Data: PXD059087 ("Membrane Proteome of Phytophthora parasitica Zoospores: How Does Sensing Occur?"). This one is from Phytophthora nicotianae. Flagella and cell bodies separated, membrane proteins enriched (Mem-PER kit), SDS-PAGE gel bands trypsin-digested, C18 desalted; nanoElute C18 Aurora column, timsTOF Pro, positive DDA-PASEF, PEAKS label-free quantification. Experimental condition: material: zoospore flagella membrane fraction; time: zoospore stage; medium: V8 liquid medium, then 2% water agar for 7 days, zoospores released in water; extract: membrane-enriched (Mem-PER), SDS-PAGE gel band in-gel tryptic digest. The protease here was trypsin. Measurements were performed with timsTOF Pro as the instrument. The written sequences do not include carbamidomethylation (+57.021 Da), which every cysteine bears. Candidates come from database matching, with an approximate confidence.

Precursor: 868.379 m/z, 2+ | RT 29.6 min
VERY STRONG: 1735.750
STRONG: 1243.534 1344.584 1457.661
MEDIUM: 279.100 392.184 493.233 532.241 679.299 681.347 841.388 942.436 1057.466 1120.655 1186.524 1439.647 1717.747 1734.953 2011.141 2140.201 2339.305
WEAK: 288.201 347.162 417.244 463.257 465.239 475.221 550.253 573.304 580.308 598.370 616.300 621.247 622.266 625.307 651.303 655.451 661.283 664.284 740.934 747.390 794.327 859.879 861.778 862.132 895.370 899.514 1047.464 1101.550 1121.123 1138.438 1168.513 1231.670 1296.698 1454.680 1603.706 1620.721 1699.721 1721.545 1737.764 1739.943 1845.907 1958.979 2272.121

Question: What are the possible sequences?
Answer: N[Deamidated]YLTGEDTCTYEIR, probability 99%

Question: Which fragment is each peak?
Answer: 279.100 -> b2 | 288.201 -> y2 | 392.184 -> b3 | 417.244 -> y3 | 465.239 -> a4 | 475.221 -> b4-H2O | 493.233 -> b4 | 532.241 -> b5-H2O | 550.253 -> b5 | 580.308 -> y4 | 622.266 -> y10^2+ | 651.303 -> a6 | 661.283 -> b6-H2O | 664.284 -> y11-NH3^2+ | 679.299 -> b6 | 681.347 -> y5 | 794.327 -> b7 | 841.388 -> y6 | 859.879 -> precursor-NH3^2+ | 895.370 -> b8 | 942.436 -> y7 | 1057.466 -> y8 | 1138.438 -> b10-H2O | 1168.513 -> y9-H2O | 1186.524 -> y9 | 1243.534 -> y10 | 1344.584 -> y11 | 1439.647 -> y12-H2O | 1457.661 -> y12 | 1603.706 -> y13-NH3 | 1620.721 -> y13 | 1735.750 -> precursor

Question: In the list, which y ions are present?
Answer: y2, y3, y4, y5, y6, y7, y8, y9, y10, y11, y12 and y13.

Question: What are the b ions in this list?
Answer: b2, b3, b4, b5, b6, b7 and b8.